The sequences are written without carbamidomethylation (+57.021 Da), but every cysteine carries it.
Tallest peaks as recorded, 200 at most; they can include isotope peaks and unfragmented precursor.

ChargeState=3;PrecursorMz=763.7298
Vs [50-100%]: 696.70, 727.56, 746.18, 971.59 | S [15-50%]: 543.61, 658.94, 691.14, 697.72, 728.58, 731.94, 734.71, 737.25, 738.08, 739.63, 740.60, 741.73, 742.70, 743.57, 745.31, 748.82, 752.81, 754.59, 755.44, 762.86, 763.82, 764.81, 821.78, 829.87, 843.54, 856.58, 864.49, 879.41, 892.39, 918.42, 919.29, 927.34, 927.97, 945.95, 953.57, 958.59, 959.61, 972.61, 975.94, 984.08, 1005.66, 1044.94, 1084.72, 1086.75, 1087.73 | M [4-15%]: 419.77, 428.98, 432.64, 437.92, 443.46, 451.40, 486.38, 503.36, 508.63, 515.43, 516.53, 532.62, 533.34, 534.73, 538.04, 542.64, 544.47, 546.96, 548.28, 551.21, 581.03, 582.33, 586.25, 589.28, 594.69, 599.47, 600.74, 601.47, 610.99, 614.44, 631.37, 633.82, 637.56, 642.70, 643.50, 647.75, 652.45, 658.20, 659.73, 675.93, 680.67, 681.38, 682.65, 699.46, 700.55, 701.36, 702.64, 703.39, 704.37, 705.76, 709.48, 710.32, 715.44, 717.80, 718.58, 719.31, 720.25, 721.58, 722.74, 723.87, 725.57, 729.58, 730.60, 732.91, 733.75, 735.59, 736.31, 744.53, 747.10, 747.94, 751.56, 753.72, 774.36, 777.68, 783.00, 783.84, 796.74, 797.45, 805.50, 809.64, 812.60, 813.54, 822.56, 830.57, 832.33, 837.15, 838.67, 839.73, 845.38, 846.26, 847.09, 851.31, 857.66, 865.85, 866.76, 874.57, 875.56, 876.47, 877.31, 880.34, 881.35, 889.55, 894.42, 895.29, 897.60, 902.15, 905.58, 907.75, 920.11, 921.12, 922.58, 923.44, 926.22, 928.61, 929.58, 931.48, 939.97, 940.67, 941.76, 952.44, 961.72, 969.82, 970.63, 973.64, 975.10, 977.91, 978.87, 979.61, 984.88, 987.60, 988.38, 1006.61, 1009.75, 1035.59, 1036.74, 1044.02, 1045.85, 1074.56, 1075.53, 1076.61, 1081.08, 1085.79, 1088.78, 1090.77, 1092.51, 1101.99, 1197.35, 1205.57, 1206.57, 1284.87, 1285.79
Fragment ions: 727.56: y7, 856.58: y8 +E, 971.59: y9 +D, 1084.72: y10 +L, 599.47: y11^2 +L, 1284.87: y12 +S, 699.46: y13^2 +I, 929.58: y17^2, 696.70: y19^3 +DN, 631.37: b6, 745.31: b7 +N, 892.39: b8 +F, 1092.51: b10 +IS, 1205.57: b11 +L, 953.57: y9-H2O, 728.58: y7 M+1, 857.66: y8 M+1, 1085.79: y10 M+1, 1285.79: y12 M+1
Interpretation: SDDNAKNFISLLDEPNVAAKK [very high]
Modified residues: none; Chemical formula: C99H161N27O35; Calculated mass: 2288.1648 Da; Error: +1.2 ppm; Explained intensity: 17%; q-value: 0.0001; Protein match: Tryptophan--tRNA ligase (trpS, P67592); Position in protein: 197-217; Protein's organism: Staphylococcus aureus; Order not shown by the fragments: S1-D2, D3-N4, A5-K6, P15-K21

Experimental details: Species: Staphylococcus aureus. Recorded for this sample: genotype: wild type; treatment: albumin bait; extract: albumin pull-down. Enzymatic digestion was performed using trypsin. Instrument: LTQ Orbitrap Elite; fragmentation: CID. The fragment scans are low resolution (about ±0.5 m/z).